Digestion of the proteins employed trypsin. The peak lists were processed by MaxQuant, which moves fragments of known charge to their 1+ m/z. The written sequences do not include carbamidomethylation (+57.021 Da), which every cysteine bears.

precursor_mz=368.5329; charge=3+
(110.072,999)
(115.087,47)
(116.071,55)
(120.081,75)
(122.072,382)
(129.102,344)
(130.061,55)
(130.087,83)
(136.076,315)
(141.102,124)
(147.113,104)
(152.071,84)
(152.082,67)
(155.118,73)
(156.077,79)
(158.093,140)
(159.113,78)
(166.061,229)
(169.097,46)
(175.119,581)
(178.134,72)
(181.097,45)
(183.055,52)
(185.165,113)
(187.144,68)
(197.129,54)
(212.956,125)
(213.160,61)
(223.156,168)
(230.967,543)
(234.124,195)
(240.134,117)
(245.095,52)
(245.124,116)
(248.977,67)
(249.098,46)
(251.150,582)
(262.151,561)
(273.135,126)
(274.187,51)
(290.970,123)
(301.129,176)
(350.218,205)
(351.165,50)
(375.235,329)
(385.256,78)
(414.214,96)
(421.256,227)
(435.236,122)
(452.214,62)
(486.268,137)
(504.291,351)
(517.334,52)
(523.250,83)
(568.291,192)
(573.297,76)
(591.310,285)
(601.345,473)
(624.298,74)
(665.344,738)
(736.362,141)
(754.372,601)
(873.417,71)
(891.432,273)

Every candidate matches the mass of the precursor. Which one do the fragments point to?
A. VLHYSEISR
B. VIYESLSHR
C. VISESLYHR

A. Matched fragment ions of the b and y series: 8 for A, 3 for B and 3 for C.

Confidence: near certain, 99%
What each peak is: imm. H (110.072), imm. Y (136.076), y1-NH3 (158.093), y1 (175.119), a2 (185.165), b2 (213.160), int(LH-CO) (223.156), y2-NH3 (245.124), int(LH) (251.150), y2 (262.151), int(HY-CO) (273.135), int(HY) (301.129), b3 (350.218), y3 (375.235), int(LHY) (414.214), y4-H2O (486.268), y5-H2O (573.297), y5 (591.310), y6-H2O (736.362), y6 (754.372), y7-H2O (873.417), y7 (891.432)